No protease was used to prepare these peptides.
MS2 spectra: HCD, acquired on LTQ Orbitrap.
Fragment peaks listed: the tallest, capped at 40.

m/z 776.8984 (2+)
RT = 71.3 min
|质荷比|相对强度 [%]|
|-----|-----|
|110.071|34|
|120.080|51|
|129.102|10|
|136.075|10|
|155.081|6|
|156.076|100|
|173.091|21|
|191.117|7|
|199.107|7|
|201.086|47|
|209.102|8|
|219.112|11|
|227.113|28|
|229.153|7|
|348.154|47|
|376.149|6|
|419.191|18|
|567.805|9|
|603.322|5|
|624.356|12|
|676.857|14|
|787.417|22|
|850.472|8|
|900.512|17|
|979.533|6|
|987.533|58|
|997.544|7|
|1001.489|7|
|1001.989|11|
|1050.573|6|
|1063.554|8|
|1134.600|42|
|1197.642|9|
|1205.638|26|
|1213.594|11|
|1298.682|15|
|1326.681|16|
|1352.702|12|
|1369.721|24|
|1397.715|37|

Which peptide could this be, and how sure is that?
AEFAFSLYRQLAH
Reliability: confident, 99%

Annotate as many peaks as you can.
110.071 immonium H; 120.080 immonium F; 136.075 immonium Y; 156.076 y(1); 173.091 a(2); 191.117 internal-FA-CO; 201.086 b(2); 209.102 y(2)-H2O; 219.112 internal-FA; 227.113 y(2); 348.154 b(3); 419.191 b(4); 567.805 y(9)²⁺; 603.322 y(10)²⁺; 624.356 y(5); 676.857 y(11)²⁺; 787.417 y(6); 987.533 y(8); 1134.600 y(9); 1205.638 y(10); 1213.594 b(10); 1298.682 a(11); 1326.681 b(11); 1352.702 y(11); 1369.721 a(12); 1397.715 b(12)

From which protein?
Alpha-1-antitrypsin (SERPINA1, P01009), residues 55 to 67.

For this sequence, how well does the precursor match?
theoretical_mz=776.8990; error=-0.7 ppm.